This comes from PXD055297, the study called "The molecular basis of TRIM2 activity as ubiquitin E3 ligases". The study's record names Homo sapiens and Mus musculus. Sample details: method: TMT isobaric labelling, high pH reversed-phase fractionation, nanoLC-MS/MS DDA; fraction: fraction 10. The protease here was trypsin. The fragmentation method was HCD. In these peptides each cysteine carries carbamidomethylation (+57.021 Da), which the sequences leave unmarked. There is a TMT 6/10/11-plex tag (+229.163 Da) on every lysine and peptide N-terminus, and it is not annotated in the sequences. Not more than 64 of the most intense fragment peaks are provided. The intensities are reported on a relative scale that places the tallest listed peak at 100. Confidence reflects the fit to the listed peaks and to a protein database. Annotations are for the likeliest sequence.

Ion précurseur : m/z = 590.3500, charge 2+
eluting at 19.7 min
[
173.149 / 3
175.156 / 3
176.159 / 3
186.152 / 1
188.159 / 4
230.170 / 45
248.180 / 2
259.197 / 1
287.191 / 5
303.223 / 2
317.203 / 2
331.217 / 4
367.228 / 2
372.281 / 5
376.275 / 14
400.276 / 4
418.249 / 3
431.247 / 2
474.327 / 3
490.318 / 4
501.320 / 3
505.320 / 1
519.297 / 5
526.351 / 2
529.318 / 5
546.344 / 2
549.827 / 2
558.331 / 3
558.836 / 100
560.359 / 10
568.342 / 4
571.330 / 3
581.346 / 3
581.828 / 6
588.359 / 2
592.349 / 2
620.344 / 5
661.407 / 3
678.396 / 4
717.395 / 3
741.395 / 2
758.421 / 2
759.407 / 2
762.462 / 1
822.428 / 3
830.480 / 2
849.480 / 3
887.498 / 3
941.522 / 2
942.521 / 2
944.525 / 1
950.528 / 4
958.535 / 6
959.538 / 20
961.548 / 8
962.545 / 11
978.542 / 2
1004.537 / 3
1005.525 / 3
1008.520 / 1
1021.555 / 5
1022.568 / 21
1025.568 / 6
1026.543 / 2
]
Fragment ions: 230.170 = tag ion, 303.223 = a1, 331.217 = b1, 376.275 = y1, 418.249 = b2, 519.297 = b3, 560.359 = y3, 581.346 = precursor-H2O 2+, 592.349 = a4, 620.344 = b4, 661.407 = y4, 717.395 = b5, 849.480 = y6
Peptide candidates:
* TSTTPSK [99%]
Chemical formula: C45[13C]8H92N10[15N]2O17; Bonds covered: 6 of 6; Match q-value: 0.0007; Precursor neutral mass: 1178.685 Da; Order not fixed by the main ion series: none